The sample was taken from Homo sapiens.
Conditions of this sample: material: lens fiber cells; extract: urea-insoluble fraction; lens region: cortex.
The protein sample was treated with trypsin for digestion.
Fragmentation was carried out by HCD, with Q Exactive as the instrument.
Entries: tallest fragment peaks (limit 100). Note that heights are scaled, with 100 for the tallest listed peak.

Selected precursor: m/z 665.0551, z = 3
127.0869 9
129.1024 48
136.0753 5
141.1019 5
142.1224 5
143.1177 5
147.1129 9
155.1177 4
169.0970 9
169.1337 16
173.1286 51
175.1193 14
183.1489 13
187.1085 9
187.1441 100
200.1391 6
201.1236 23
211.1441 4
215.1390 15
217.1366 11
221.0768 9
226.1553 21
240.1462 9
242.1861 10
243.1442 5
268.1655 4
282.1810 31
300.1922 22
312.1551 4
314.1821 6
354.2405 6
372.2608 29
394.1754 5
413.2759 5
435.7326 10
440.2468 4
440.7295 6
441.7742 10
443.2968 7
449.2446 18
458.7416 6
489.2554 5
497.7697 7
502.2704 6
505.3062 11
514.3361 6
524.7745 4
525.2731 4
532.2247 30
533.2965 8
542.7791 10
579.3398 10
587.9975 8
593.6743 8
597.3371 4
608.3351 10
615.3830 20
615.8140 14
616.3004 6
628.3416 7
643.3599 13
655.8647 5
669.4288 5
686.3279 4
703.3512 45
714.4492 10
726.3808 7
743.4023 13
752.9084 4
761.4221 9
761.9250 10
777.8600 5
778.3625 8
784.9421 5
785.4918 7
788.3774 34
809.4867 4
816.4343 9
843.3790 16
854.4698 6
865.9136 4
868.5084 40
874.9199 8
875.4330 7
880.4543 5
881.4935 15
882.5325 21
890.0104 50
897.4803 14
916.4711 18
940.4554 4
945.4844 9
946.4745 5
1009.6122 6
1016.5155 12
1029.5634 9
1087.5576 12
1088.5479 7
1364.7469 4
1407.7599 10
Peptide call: TIPITREEK(+43.01)PAVTAAPKK (confidence 75%)
Precursor neutral mass: 1992.143 Da
Fragment matches: 129.10 = y1-H2O, 147.11 = y1, 187.14 = a2, 215.14 = b2, 268.17 = internal-PAV, 372.26 = y3, 441.77 = y9++, 443.30 = y4, 514.34 = y5, 593.67 = y16+++, 597.34 = internal-PITRE, 615.38 = y6, 714.45 = y7, 726.38 = internal-PITREE, 784.94 = y14++, 785.49 = y8, 881.49 = y16-NH3++, 890.01 = y16++